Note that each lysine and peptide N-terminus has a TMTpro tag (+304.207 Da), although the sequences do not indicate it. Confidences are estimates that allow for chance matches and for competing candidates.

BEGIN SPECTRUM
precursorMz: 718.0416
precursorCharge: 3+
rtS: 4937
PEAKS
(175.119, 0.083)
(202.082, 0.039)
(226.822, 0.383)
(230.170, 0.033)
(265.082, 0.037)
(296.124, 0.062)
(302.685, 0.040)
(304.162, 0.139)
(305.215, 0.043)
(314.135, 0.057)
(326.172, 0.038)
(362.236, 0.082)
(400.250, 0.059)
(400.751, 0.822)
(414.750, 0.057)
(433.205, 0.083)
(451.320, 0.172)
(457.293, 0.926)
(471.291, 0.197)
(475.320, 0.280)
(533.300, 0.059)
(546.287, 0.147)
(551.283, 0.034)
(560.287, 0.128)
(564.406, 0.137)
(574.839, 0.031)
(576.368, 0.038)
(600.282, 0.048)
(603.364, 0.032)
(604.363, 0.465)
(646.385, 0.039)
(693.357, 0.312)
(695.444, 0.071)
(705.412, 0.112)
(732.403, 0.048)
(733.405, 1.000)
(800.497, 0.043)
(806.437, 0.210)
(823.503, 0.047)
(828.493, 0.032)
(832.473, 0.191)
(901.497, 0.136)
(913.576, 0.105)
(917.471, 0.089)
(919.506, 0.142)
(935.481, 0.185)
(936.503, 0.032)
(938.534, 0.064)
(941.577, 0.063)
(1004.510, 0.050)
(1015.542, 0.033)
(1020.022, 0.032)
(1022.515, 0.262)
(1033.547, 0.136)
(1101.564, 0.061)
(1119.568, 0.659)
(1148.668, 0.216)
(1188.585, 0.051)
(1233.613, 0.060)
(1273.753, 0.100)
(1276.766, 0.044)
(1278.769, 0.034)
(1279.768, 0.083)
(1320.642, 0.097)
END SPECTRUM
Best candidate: GLEEVSNPSELFLEER (99%)
Formula: C88[13C]7H151N21[15N]2O33
Matched intensity: 56%
Bond coverage: 15 of 15
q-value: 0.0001
Protein: DNA repair protein RadA (radA, Q6MJQ7)
Taxon: Bdellovibrio bacteriovorus
Measured neutral mass: 2151.103 Da
Stretches of unproven order: none
Annotated peaks: 175.12 -> y1 | 304.16 -> y2 | 433.21 -> y3 | 546.29 -> y4 | 693.36 -> y5 | 806.44 -> y6 | 935.48 -> y7 | 1022.52 -> y8 | 1119.57 -> y9 | 560.29 -> y9²⁺ | 1233.61 -> y10 | 1320.64 -> y11 | 362.24 -> b1 | 475.32 -> b2 | 604.36 -> b3 | 733.41 -> b4 | 832.47 -> b5 | 919.51 -> b6 | 1033.55 -> b7 | 917.47 -> y7-H2O | 1004.51 -> y8-H2O | 1101.56 -> y9-H2O | 551.28 -> y9-H2O²⁺ | 901.50 -> b6-H2O | 1015.54 -> b7-H2O | 576.37 -> a3 | 705.41 -> a4 | 202.08 -> internal-SN | 296.12 -> internal-PSE-H2O | 314.14 -> internal-PSE | 305.22 -> intact tag

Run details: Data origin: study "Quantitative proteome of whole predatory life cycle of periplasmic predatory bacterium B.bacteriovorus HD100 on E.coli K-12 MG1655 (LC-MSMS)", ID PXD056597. Source species: Bdellovibrio bacteriovorus HD100. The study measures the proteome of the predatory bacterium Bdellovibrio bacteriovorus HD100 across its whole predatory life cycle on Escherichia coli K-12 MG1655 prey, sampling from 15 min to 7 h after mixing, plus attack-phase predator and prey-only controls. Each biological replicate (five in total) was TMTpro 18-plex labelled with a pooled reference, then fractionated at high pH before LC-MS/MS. Conditions of this sample: strain: HD100 and K-12 MG1655; material: cell pellet; genotype: wild type; medium: Ca/HEPES buffer. The protease here was trypsin. The instrument used was Orbitrap Fusion Lumos.